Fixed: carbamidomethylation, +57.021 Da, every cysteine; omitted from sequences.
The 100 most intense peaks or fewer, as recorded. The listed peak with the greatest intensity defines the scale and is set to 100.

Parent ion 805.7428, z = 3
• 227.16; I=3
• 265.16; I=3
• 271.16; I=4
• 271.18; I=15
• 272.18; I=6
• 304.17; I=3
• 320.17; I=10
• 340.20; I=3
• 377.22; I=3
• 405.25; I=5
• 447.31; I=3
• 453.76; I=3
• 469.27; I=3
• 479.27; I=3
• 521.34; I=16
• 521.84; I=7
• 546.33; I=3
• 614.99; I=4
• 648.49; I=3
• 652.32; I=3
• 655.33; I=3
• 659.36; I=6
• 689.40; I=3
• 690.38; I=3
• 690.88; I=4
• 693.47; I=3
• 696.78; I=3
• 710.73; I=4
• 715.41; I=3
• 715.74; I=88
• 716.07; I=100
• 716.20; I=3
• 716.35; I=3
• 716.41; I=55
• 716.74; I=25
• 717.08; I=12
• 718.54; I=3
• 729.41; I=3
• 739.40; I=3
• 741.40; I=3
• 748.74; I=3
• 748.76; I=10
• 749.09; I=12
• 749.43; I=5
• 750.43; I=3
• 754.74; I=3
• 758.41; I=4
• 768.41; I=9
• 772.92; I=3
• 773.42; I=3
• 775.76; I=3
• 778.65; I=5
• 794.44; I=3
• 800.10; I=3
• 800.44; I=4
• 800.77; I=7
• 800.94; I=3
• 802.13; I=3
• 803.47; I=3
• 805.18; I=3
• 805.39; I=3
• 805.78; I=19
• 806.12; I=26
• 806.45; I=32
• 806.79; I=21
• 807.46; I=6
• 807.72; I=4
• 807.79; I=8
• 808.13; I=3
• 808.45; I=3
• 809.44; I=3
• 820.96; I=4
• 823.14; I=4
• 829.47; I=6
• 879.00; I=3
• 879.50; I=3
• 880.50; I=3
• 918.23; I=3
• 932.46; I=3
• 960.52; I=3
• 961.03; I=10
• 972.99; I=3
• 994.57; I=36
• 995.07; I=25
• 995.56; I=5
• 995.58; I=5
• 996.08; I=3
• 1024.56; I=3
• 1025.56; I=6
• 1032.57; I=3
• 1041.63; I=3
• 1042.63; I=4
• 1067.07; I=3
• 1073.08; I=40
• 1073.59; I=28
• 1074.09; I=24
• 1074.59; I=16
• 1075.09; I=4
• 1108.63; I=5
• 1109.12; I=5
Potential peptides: {"GNVPQYVIDNSPLLHLYSEEK": "fairly confident"}
Modified residues: none | Formula: C109H167N27O35 | Mass error: -2.2 ppm | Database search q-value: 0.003 | Protein match: Vacuolar protein sorting-associated protein 62 (VPS62, P53285) | Location: 81-101 | Protein's organism: Saccharomyces cerevisiae | Neutral mass: 2414.207 Da | Order not shown by the fragments: G1-N2, P4-Y6, I8-H15, Y17-S18, E19-K21
Explained peaks:
b(3): 271.18
y(3): 405.25
y(5): 655.33
b(6): 659.36
y(12)++ or y(18)+++: 715.74
y(19)+++: 749.09
b(7): 758.41
y(6): 768.41
y(18)++: 1073.08

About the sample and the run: The sample is from Saccharomyces cerevisiae. Label-free proteomics of vacuoles isolated from wild-type and vps35Δ (retromer-deficient) Saccharomyces cerevisiae BY4741 cells harvested at stationary phase. The aim is to identify retromer cargoes that accumulate on vacuoles when retromer fails and that promote vacuolar membrane curvature linked to lipid droplet degradation. Experimental condition: strain: BY4741; material: isolated vacuoles; genotype: vps35 deletion; time: stationary phase. The proteins were cleaved with trypsin. Low-resolution MS/MS; allow 0.5 m/z on fragment masses.